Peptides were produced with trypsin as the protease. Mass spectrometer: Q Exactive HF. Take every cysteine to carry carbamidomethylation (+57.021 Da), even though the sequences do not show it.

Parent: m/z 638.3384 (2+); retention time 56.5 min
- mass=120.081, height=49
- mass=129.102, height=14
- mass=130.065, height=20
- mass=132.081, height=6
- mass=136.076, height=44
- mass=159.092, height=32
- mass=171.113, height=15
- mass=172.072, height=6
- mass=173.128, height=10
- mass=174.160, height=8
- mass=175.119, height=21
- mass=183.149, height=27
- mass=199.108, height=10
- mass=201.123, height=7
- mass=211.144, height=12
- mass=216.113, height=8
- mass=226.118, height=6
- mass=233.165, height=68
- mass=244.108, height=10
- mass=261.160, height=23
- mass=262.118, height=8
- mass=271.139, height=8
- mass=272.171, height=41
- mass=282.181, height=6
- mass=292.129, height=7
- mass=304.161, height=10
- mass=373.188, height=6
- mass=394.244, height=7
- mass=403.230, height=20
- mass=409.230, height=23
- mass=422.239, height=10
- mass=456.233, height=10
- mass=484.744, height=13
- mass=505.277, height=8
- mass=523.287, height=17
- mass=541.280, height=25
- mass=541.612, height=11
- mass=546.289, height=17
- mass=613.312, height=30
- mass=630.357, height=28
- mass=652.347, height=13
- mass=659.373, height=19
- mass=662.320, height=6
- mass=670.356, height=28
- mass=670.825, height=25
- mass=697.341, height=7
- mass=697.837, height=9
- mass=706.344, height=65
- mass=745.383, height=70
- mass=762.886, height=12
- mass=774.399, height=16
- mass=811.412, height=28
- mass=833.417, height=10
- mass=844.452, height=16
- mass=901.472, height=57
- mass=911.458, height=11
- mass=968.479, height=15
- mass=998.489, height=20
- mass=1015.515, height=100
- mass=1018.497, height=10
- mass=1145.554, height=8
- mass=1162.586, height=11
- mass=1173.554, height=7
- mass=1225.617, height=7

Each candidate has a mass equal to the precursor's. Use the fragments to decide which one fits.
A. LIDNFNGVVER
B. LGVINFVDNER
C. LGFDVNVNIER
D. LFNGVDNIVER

Answer D: LFNGVDNIVER.

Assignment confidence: confident
Fragment annotation: y1 175.119, y2 304.161, y3 403.230, y5 630.357, y6 745.383, y7 844.452, y8 901.472, y9 1015.515, y10 1162.586, b2 261.160, y9-NH3 998.489, y10-NH3 1145.554, a2 233.165, internal NGV 271.139, Imm-F 120.081